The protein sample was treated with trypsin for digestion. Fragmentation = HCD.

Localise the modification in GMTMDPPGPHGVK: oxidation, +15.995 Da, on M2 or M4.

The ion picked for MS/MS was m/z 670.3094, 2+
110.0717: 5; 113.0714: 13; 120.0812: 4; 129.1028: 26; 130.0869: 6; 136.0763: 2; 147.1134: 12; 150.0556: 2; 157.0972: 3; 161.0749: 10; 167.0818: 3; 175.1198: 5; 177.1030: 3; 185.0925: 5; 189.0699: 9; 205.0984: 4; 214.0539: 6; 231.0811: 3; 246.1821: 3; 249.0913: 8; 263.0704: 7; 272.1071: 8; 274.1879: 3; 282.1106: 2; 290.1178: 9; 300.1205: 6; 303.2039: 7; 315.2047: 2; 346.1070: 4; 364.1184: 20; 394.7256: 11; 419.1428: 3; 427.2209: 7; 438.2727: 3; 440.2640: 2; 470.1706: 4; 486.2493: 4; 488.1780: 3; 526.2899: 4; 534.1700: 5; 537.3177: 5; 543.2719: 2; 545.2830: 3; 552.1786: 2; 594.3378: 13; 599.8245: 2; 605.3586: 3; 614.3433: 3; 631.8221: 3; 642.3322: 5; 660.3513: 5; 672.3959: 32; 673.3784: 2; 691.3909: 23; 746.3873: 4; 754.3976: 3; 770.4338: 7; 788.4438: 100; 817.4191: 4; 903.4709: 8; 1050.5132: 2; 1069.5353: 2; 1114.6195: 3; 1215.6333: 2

M4 accounts for b2 at 189.0699, b3 at 290.1178 and y10 at 1050.5132, which M2 cannot do. The modification sits at M4, so the peptide is GMTM[Oxidation]DPPGPHGVK.

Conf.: 99%
Fragment annotation:
788.4438	y8
129.1028	y1-H2O
691.3909	y7
364.1184	internal TM[Oxidation]D
594.3378	y6
147.1134	y1
394.7256	y8++
161.0749	a2
189.0699	b2
290.1178	b3
249.0913	internal TM[Oxidation]
272.1071	b3-H2O
903.4709	y9
263.0704	internal M[Oxidation]D
303.2039	y3
130.0869	y1-NH3
534.1700	b5-H2O
537.3177	y5
110.0717	immonium H
346.1070	internal TM[Oxidation]D-H2O
486.2493	internal PPGPH
231.0811	internal TM[Oxidation]-H2O
246.1821	y2
157.0972	internal GV
545.2830	internal PGPHGV
419.1428	b4-H2O
440.2640	y4
543.2719	internal PPGPHG
1050.5132	y10
552.1786	b5